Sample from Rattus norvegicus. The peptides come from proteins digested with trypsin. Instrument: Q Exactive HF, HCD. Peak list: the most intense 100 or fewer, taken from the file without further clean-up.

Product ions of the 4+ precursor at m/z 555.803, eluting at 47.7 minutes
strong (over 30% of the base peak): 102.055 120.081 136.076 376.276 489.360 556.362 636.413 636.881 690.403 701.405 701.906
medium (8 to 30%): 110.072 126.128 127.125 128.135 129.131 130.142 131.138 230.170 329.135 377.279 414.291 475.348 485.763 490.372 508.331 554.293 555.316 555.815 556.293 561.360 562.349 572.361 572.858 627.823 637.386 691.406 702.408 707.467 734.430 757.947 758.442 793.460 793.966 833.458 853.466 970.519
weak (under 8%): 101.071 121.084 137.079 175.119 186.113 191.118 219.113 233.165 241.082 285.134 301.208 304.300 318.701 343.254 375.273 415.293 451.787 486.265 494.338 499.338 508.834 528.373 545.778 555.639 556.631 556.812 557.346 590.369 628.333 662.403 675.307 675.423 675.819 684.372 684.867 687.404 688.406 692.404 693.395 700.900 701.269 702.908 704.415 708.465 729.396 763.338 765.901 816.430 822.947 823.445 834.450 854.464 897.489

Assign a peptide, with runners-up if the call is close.
[TMT6plex]-ALFEYIFHHENDVK[TMT6plex] (99%)

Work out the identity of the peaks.
376.276 is y1, 120.081 is Imm-F, 136.076 is Imm-Y, 690.403 is b4, 102.055 is Imm-E, 572.361 is y3-H2O, 414.291 is b2, 561.360 is b3, 110.072 is Imm-H, 230.170 is whole tag, 130.142 is reporter ion, 127.125 is reporter ion, 131.138 is reporter ion, 377.279 is y1 iso1, 128.135 is reporter ion, 126.128 is reporter ion, 129.131 is reporter ion, 475.348 is y2, 691.406 is b4 iso1, 853.466 is b5, 485.763 is y6++, 970.519 is y6, 833.458 is y5, 627.823 is y8++, 301.208 is b1, 854.464 is b5 iso1, 684.372 is y9++, 704.415 is y4, 285.134 is int. FH, 486.265 is y6++ iso1, 590.369 is y3, 692.404 is b4 iso2, 415.293 is b2 iso1, 816.430 is y5-NH3, 121.084 is Imm-F iso1, 765.901 is y10++, 662.403 is a4, 545.778 is y7-NH3++, 137.079 is Imm-Y iso1

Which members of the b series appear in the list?
b1, b2, b3, b4 and b5.

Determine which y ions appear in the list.
y1, y2, y3, y4, y5, y6, y8, y9 and y10.